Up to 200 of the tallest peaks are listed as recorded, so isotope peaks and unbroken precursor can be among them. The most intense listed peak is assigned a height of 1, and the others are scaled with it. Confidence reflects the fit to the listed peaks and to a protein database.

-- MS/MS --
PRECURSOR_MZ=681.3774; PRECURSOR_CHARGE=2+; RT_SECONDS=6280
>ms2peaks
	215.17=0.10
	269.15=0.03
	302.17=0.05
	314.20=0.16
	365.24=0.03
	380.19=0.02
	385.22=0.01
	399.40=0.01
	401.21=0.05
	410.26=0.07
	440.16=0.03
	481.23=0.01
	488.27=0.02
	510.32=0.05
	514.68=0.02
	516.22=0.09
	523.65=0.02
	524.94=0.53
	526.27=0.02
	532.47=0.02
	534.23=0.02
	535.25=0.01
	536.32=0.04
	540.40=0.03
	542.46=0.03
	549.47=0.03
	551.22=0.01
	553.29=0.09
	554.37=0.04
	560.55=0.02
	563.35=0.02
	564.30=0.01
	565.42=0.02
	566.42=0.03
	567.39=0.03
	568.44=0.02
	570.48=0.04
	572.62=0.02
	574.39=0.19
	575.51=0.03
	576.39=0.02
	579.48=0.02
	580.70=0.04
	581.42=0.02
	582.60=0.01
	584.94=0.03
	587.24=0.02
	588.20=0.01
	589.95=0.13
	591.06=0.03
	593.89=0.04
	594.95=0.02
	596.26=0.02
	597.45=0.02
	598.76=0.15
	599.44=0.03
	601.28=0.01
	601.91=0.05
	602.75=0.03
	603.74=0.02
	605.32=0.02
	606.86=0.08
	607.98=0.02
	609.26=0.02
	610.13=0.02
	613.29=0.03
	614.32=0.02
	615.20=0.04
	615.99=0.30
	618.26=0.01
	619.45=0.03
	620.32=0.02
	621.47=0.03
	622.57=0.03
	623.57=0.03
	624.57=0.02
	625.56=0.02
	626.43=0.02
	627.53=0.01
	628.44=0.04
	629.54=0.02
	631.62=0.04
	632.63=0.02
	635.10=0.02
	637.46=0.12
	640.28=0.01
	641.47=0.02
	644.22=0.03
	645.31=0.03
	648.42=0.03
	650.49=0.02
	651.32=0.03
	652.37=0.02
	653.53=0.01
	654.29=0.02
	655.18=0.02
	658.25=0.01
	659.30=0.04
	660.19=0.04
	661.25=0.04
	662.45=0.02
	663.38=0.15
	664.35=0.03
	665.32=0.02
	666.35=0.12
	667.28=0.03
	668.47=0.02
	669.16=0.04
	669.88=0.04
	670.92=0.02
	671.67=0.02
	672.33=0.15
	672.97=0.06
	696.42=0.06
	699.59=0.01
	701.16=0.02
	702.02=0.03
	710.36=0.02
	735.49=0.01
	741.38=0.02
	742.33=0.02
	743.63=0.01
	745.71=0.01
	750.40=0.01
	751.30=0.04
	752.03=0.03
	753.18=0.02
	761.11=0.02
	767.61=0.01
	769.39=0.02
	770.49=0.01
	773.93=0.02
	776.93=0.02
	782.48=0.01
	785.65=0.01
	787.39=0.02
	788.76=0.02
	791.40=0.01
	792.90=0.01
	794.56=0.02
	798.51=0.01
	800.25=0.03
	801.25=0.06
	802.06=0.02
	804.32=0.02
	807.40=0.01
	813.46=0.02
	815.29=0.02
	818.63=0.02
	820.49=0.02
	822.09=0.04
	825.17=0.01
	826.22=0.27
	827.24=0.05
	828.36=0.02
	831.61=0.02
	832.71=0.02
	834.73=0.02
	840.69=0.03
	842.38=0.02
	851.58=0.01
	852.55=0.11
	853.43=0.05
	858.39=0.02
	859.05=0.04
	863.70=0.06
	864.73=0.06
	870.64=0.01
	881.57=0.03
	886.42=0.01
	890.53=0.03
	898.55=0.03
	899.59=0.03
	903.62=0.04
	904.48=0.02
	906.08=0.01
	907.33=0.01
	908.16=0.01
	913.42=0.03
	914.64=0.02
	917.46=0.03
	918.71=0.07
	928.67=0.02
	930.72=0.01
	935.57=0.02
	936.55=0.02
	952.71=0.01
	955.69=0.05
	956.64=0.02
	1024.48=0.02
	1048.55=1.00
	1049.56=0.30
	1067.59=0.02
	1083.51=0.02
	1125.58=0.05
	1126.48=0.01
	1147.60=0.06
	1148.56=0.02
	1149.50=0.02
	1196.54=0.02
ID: TLVPVWGKEGYL - 0.99
PTMs: none | Theoretical neutral mass: 1360.7391 Da | Cleavages seen: 6 of 11 | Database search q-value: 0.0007 | Protein: Biotinidase (BTD, P43251) | Protein positions: 404-415 | Taxon: Homo sapiens | Observed mass: 1360.740 Da
Matched peaks:
m/z 215.17: b2
m/z 314.20: b3
m/z 510.32: b5
m/z 524.94: y9²⁺
m/z 574.39: y10²⁺
m/z 615.99: b11²⁺
m/z 666.35: y6
m/z 667.28: y6 M+1
m/z 672.33: prec-H2O²⁺
m/z 696.42: b6
m/z 852.55: y7
m/z 853.43: y7 M+1
m/z 881.57: b8
m/z 1048.55: y9
m/z 1049.56: y9 M+1
m/z 1147.60: y10
m/z 1148.56: y10 M+1

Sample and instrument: This sample is of Homo sapiens origin. Experimental condition: method: Orbitrap Fusion Lumos, chymotrypsin digest, CID. Peptides were generated by digestion with chymotrypsin. Fragment ions were generated by CID. Expect fragment mass errors of up to 0.5 m/z.